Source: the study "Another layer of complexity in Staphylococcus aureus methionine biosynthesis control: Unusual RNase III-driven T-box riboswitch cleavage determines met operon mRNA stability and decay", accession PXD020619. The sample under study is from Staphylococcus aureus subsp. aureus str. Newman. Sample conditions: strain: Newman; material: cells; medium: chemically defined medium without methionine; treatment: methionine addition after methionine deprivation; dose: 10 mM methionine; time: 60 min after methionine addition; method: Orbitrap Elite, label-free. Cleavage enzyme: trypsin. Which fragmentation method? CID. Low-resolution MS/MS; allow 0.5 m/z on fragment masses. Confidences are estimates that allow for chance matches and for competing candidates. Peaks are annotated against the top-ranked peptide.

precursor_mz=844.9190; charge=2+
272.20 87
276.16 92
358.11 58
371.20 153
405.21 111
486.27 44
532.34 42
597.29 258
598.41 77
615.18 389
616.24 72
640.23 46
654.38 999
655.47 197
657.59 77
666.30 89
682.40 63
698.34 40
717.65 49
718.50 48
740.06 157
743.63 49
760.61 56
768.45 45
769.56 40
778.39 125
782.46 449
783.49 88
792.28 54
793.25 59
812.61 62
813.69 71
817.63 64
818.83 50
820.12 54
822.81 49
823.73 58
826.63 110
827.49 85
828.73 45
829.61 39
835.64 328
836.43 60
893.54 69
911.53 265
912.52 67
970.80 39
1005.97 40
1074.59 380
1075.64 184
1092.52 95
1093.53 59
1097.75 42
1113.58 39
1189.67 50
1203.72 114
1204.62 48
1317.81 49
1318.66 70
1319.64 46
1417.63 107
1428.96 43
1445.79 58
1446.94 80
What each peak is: 272.20 [y2+]; 358.11 [b3+]; 371.20 [y3+]; 486.27 [b4+]; 597.29 [b5-H2O+ or y5+]; 615.18 [b5+]; 616.24 [b5+ M+1]; 654.38 [y6+]; 655.47 [y6+ M+1]; 666.30 [y11++]; 740.06 [y12++]; 778.39 [b6+]; 782.46 [y7+]; 783.49 [y7+ M+1]; 835.64 [precursor-H2O++]; 893.54 [y8-H2O+]; 911.53 [y8+]; 912.52 [y8+ M+1]; 1074.59 [y9+]; 1075.64 [y9+ M+1]; 1092.52 [b9+]; 1093.53 [b9+ M+1]; 1189.67 [b10+]; 1203.72 [y10+]; 1204.62 [y10+ M+1]; 1318.66 [b11+]; 1319.64 [b11+ M+1]; 1417.63 [b12+]
Peptide candidates:
* (pyro)-QVFQEYEKGPEVPR: almost certain, 99%
Calculated mass: 1687.8206 Da; Explained intensity: 71%; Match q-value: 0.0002; Protein: Ribosomal RNA small subunit methyltransferase H (rsmH, A6QG79); Protein positions: 252-265; Organism: Staphylococcus aureus; Measured neutral mass: 1687.823 Da; Order taken from the database: Q1-V2, P13-R14